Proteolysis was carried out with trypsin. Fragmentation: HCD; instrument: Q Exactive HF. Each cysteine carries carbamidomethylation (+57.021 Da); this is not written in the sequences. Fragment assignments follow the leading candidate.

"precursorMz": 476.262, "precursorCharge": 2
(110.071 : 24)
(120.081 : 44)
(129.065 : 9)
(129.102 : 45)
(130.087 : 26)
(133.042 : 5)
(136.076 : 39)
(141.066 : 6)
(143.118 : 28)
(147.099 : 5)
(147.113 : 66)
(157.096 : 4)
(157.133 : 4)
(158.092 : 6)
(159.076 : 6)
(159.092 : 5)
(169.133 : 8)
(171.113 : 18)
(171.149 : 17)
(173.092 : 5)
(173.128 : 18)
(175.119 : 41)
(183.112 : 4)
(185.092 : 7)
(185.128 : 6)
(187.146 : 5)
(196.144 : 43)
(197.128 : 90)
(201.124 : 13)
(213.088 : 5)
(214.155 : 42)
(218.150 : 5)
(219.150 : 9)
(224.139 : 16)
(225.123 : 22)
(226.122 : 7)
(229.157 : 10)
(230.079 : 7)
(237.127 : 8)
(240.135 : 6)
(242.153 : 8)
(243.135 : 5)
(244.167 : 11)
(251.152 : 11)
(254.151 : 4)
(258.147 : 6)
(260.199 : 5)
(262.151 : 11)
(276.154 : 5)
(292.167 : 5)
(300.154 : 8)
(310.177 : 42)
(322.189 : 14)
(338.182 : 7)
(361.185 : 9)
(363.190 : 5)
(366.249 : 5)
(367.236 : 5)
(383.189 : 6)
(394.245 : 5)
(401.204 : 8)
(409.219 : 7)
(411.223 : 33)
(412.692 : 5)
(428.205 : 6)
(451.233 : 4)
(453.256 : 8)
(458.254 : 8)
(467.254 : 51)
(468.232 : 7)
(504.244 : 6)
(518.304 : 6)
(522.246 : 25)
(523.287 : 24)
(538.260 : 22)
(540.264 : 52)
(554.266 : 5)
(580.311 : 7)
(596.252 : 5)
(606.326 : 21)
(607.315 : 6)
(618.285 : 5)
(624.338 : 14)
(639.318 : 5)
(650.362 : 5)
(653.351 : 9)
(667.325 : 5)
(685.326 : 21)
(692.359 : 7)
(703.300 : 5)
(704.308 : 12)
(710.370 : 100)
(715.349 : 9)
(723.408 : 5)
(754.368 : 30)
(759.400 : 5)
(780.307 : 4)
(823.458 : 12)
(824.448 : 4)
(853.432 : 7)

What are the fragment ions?
y1 147.113; y2 310.177; y3 411.223; y4 540.264; y5 653.351; y6 710.370; y7 823.458; b2 242.153; y1-H2O 129.102; y1-NH3 130.087; y2-H2O 292.167; y6-H2O 692.359; b2-H2O 224.139; b2-NH3 225.123; b4-H2O 394.245; b5-H2O 523.287; b6-H2O 624.338; a2 214.155; precursor-H2O 2+ 467.254; internal-GLE 300.154; internal-GLET 401.204; imm(Y) 136.076

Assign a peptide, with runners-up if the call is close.
* QLGLETYK (prob. 0.99)

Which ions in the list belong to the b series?
b2.

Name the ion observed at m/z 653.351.
m/z 653.351 represents y5, namely the last 5 residues (LETYK), charge 1+.